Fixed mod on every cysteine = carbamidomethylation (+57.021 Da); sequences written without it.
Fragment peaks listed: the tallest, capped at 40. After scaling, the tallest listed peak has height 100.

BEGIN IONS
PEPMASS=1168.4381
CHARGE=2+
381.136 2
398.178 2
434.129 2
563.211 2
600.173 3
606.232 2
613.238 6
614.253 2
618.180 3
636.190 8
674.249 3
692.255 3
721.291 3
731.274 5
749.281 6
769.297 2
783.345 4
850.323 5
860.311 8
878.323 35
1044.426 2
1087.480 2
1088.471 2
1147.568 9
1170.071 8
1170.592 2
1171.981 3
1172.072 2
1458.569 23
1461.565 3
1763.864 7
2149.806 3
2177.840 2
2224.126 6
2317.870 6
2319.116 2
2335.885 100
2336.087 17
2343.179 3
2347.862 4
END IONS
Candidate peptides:
1. GESCSDLEPCDESSGLYCDR (0.90)
Modifications: only the fixed ones; Calculated monoisotopic mass: 2334.8675 Da; Error: -2.5 ppm; Explained intensity: 68%; Backbone bonds with an ion: 7 of 19; From protein: CCN family member 3 (CCN3, P48745); Protein's organism: Homo sapiens; Measured neutral mass: 2334.862 Da
Marked peaks: 434.129 is b(4) | 613.238 is y(4) | 618.180 is b(6)-H2O | 636.190 is b(6) | 731.274 is b(7)-H2O | 749.281 is b(7) | 783.345 is y(6) | 850.323 is a(8) | 860.311 is b(8)-H2O | 878.323 is b(8) | 1458.569 is y(12) | 2149.806 is y(18) | 2335.885 is parent

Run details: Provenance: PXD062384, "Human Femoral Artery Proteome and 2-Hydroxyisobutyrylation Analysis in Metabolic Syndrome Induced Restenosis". The analysed material came from Homo sapiens. The proteins were cleaved with trypsin. For these measurements the instrument was timsTOF Pro. Note that fragments of known charge are reported as if singly charged.